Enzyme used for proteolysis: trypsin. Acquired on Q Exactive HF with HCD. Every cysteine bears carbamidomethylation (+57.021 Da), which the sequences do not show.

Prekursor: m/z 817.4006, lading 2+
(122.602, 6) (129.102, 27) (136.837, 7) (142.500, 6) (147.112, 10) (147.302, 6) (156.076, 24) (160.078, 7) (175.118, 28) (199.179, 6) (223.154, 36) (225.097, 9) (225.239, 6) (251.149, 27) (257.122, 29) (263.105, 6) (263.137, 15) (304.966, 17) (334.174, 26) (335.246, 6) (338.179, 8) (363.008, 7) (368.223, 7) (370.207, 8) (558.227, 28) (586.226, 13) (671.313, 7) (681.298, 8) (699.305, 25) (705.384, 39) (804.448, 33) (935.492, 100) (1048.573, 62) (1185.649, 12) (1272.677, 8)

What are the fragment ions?
y1 (175.118), y6 (705.384), y7 (804.448), y8 (935.492), y9 (1048.573), y10 (1185.649), y11 (1272.677), b5 (586.226), b6 (699.305), b6-H2O (681.298), a5 (558.227), a6 (671.313), HL-CO internal (223.154), SH internal (225.097), HL internal (251.149), SHL internal (338.179)

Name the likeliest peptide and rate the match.
1. MTESHLMVTSQTLR (firm, 99%)

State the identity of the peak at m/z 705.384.
The peak at m/z 705.384 comes from y6, that is, the last 6 residues (TSQTLR), charge 1+.

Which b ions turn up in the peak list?
b5 and b6.

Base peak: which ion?
The peak at m/z 935.492 is assigned to y8, which represents the last 8 residues (MVTSQTLR), charge 1+.